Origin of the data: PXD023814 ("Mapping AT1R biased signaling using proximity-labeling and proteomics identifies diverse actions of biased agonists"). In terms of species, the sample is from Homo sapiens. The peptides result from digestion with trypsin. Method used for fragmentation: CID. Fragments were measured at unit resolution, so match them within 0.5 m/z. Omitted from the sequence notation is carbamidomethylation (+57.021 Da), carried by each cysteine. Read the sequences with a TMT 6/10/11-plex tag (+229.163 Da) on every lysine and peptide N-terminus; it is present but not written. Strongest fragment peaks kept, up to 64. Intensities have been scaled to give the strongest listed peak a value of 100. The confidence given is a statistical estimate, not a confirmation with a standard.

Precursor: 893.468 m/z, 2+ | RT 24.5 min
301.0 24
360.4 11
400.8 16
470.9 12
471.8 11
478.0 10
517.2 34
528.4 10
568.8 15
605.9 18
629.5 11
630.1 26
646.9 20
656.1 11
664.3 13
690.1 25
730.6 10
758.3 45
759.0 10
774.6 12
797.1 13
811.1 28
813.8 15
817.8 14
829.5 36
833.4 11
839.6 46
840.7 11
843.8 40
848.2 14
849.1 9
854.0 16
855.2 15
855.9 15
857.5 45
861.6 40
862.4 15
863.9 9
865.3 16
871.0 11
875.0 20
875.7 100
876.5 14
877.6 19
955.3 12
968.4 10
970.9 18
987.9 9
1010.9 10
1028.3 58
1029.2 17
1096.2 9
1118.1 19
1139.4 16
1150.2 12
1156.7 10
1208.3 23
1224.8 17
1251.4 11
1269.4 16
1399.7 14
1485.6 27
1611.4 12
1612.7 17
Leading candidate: ASEIQPLQGTNENR, secure
Modified residues: only the fixed ones
Molecular formula: C71[13C]4H125N22[15N]O27
Bond coverage: 6 of 13
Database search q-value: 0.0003
Taxon: Homo sapiens
Residues whose order the peaks leave open: S2-E3, P6-L7, G9-R14
What each peak is:
- 301.0: b1
- 517.2: b3
- 630.1: b4
- 690.1: y6
- 758.3: b5
- 968.4: b7
- 1028.3: y9
- 1029.2: y9 13C
- 1139.4: y10-NH3
- 1269.4: y11
- 1485.6: y13